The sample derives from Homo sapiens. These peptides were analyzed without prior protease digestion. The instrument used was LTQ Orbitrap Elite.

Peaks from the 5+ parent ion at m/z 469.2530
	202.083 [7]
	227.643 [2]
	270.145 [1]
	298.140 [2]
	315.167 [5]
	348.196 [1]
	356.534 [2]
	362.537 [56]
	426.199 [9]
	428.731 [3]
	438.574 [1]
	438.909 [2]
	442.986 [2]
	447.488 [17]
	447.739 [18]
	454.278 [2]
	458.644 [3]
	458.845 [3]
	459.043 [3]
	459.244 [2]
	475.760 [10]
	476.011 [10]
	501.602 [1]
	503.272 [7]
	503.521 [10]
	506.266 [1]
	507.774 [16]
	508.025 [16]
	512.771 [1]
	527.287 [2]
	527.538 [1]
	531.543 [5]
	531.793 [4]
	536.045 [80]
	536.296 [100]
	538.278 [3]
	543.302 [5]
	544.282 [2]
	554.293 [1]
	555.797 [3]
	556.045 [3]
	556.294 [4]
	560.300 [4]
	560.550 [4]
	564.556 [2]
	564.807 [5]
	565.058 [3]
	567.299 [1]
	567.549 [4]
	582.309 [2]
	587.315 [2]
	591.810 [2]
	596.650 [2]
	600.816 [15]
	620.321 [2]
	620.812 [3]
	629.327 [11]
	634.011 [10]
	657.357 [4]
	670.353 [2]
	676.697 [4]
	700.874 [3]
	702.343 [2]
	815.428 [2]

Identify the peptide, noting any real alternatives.
SNLQIRETSLDTKSVSEGHLK
Chance of being right: 99%
Lower-ranked matches: none

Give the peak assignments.
y10^3 at 362.537; y11^2 at 600.816; b11^2 at 629.327; y17^3 at 634.011; b4-NH3 at 426.199; b2 at 202.083; y10^2 at 543.302; b3 at 315.167; y18^3 at 676.697; y12^2 at 657.357; b11-NH3^2 at 620.812; y13^2 at 700.874; y8^2 at 428.731; y6 at 670.353; b16^3 at 587.315; y12^3 isotope at 438.909; y4^2 at 227.643; b3-NH3 at 298.140; y4 at 454.278; y11-H2O^2 at 591.810; y15^3 at 544.282; b11-H2O^2 at 620.321; b6-NH3^2 at 348.196; b9-H2O^2 at 506.266; y12^3 at 438.574

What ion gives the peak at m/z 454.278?
The signal at m/z 454.278 corresponds to y4, namely the last 4 residues (GHLK), charge 1+.

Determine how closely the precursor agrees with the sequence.
That is an error of +2.1 ppm, since the calculated m/z is 469.2520.

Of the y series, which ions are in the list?
y4, y6, y8, y10, y11, y12, y13, y15, y17 and y18.

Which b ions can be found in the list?
b2, b3, b11 and b16.